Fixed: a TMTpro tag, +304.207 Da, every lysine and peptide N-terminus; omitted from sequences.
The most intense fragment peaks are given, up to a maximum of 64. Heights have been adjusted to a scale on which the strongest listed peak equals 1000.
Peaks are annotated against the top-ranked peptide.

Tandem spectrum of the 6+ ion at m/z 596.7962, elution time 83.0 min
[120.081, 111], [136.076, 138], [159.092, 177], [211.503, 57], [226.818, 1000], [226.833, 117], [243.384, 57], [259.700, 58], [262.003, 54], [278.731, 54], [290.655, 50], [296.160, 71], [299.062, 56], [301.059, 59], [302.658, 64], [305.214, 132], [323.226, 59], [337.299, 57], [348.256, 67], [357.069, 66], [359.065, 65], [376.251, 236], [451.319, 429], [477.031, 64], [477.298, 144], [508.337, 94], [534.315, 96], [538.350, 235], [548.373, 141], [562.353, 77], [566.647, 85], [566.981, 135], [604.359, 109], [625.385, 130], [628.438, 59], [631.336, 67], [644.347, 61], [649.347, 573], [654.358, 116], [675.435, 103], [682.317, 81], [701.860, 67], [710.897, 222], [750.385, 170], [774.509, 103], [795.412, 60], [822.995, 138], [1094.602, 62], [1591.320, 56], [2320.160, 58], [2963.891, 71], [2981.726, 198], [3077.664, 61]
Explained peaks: none
Peptide: no confident match
Observed mass: 3574.734 Da

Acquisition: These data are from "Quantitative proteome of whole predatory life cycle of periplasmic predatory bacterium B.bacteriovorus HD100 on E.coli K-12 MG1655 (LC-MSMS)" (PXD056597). The analysed material came from Bdellovibrio bacteriovorus HD100. The sample: strain: HD100 and K-12 MG1655; material: cell pellet; genotype: wild type; medium: Ca/HEPES buffer. The peptides come from proteins digested with trypsin. The mass spectrometer used for acquisition was Orbitrap Fusion Lumos.